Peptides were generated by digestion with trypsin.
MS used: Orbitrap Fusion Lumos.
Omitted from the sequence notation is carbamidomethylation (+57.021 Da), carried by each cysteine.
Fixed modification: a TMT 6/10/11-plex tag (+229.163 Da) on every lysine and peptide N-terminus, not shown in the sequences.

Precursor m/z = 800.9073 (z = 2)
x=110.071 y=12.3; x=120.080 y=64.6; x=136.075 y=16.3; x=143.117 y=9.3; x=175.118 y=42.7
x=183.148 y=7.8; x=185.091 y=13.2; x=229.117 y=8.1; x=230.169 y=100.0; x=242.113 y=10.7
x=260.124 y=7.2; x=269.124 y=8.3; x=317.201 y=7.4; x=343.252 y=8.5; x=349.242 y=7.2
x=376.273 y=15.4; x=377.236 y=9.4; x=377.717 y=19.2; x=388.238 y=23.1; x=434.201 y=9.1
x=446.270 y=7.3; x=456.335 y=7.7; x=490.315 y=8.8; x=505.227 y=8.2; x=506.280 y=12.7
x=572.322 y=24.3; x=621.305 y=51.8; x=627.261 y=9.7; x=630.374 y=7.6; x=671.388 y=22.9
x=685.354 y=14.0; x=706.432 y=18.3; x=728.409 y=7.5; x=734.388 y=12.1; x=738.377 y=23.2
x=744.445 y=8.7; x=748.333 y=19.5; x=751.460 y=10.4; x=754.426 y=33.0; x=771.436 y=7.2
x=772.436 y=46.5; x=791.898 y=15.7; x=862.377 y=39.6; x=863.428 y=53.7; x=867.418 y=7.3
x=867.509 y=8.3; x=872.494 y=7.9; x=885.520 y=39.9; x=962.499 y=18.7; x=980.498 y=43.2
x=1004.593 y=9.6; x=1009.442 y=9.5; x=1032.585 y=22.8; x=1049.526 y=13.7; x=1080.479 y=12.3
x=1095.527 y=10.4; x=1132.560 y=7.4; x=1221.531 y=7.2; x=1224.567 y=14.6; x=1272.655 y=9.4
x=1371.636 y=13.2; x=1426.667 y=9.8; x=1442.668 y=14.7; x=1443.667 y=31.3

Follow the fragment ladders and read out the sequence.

The precursor is at m/z 800.9073, its charge is 2+, and its neutral mass is 1599.800 Da.

Here is the y series, read from the C-terminus and starting from water plus a proton (19.018):
y1 175.118: +156.100 = R
y? 738.377: +563.259 = residues left unassigned
y? 867.418: +129.041 = E
y? 980.498: +113.080 = L/I
y? 1095.527: +115.029 = D
y? 1224.567: +129.040 = E
Interval from the last y ion to the full peptide (MH+): 376.24 = F with the terminal +229.16

b series, read from the N-terminus, starting from a proton (1.007):
b1 377.236: +376.229 = F with the terminal +229.16
b2 506.280: +129.044 = E
b3 621.305: +115.025 = D
b4 734.388: +113.083 = L/I
b5 863.428: +129.040 = E
b6 962.499: +99.071 = V
b7 1049.526: +87.027 = S

The complement of y 175.118 lies 377.17 from b 1049.526: residues left unassigned

The steps fix FEDLEVS<gap 377.17>R, where a mass stands for residues that they leave open. Each L may be isoleucine.

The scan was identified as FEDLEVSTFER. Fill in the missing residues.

377.17: TFE, 377.159 by calculation
Its calculated mass is 1599.798 Da, and the precursor gives 1599.800.

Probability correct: 99%
What each peak is:
175.118 y1
738.377 y6
867.418 y7
980.498 y8
1095.527 y9
1224.567 y10
377.236 b1
506.280 b2
621.305 b3
734.388 b4
863.428 b5
962.499 b6
1049.526 b7
434.201 y3-NH3
1132.560 b8-H2O
349.242 a1
791.898 parent-H2O++
120.080 Imm-F
230.169 whole tag